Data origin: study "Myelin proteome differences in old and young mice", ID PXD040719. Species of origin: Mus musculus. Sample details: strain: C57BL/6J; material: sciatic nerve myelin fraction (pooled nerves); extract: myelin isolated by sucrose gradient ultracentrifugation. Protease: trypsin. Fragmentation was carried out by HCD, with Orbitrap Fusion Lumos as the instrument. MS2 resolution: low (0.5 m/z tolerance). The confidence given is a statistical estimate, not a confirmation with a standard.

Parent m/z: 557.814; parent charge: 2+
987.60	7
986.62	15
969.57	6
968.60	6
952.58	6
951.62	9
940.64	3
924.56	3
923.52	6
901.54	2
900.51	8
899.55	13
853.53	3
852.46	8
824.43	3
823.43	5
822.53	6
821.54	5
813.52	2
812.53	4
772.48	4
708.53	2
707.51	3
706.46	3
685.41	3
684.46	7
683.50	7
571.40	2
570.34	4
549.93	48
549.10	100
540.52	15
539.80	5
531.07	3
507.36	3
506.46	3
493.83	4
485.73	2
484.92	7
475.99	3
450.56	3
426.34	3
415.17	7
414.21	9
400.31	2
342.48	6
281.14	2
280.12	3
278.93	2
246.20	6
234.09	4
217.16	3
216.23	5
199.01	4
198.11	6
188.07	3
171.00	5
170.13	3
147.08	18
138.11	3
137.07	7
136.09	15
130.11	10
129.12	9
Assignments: {"y(1) +K": 147.08, "y(2) +V": 246.20, "y(5) +RPA": 570.34, "y(6) +L": 683.50, "y(7) +E": 812.53, "y(8) +S": 899.55, "y(9) +S": 986.62, "y(9)^2": 493.83, "b(2) +QS": 216.23, "y(1)-18": 129.12, "y(1)-17": 130.11, "b(2)-18": 198.11, "b(8)-17": 852.46, "b(9)-17": 951.62, "a(2)": 188.07, "b(4)-18 or y(4)": 414.21, "precursor-18^2": 549.10, "y(7) iso1": 813.52, "b(8)-17 iso1": 853.53, "y(8) iso1": 900.51, "b(9)-17 iso1": 952.58, "y(9) iso1": 987.60}
Proposed peptide: QSSELRPAVK [99%]
Modifications: none | Monoisotopic mass: 1113.6142 Da | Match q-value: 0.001 | Protein: Myelin protein P0 (Mpz, A0A5F8MPM4) | Position in protein: 282-291 | Measured neutral mass: 1113.613 Da | Cleavage: one end was not made by the enzyme | Order taken from the database: R6-A8